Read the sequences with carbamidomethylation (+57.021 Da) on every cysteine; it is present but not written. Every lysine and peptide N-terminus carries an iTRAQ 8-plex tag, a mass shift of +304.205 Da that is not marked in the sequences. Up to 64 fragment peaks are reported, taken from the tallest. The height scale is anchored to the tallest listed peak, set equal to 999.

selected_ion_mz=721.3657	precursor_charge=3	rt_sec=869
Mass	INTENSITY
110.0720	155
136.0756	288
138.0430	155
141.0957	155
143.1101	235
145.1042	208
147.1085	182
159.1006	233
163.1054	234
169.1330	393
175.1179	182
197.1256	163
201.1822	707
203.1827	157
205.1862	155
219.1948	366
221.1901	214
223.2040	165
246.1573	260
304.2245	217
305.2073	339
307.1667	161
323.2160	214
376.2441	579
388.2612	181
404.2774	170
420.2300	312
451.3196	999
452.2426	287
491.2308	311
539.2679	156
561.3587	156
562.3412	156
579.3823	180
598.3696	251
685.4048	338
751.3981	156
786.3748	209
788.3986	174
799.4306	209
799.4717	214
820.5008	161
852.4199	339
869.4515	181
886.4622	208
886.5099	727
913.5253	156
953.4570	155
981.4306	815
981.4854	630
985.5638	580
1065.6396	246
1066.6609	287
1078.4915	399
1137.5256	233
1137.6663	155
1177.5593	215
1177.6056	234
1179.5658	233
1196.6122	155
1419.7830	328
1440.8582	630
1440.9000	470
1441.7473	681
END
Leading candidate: M(+15.99)SPTDEPVVSNSFK (firm, 99%)
Monoisotopic mass: 2161.1186 Da | Precursor mass error: -20.0 ppm | Share of listed intensity explained: 26% | Measured neutral mass: 2161.075 Da | Order taken from the database: S2-D5, N11-F13
Marked peaks: 451.32 (y1), 799.47 (y4), 886.51 (y5), 985.56 (y6), 452.24 (b1), 852.42 (b5), 981.43 (b6), 1078.49 (b7), 1177.56 (b8), 869.45 (y5-NH3), 953.46 (a6)

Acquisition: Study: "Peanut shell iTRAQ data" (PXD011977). The sample is from Arachis hypogaea. The sample: run type: fraction series; material: shell; extract: high-pH reversed-phase peptide fraction; itraq channels: mixed treatment conditions. For digestion, trypsin was used. The mass spectrometer used for acquisition was TripleTOF 5600.